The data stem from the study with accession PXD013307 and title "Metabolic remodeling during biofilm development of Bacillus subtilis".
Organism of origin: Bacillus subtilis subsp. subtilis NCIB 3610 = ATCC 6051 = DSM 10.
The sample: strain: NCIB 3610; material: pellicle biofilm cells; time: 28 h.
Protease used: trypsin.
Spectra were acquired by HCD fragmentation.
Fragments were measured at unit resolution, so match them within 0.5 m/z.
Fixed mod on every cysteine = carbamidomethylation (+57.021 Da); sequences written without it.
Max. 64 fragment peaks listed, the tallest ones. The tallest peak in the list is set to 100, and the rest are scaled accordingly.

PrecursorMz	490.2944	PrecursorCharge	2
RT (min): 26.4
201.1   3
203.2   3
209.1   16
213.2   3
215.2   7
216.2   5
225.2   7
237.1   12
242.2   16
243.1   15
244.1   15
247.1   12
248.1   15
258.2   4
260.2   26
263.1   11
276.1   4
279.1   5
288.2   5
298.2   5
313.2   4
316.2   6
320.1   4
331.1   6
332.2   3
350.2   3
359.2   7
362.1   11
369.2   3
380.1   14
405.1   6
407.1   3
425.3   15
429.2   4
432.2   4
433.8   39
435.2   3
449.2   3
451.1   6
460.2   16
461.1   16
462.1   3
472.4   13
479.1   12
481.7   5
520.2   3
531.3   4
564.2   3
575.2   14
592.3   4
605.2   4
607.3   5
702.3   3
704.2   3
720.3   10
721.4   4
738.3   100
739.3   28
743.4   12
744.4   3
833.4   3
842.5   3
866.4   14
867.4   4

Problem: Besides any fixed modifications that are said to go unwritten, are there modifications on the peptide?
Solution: No, there is none to report.

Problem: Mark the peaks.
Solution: 738.3 is y6, 433.8 is y7^2, 739.3 is y6 isotope, 260.2 is y2, 460.2 is y4, 242.2 is b2, 866.4 is y7, 575.2 is y5, 720.3 is b6, 359.2 is y3, 225.2 is b2-NH3, 405.1 is b3, 867.4 is y7 isotope, 702.3 is b6-H2O, 520.2 is b4, 833.4 is b7

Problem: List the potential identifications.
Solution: LKYDTVIK
ID confidence: 99%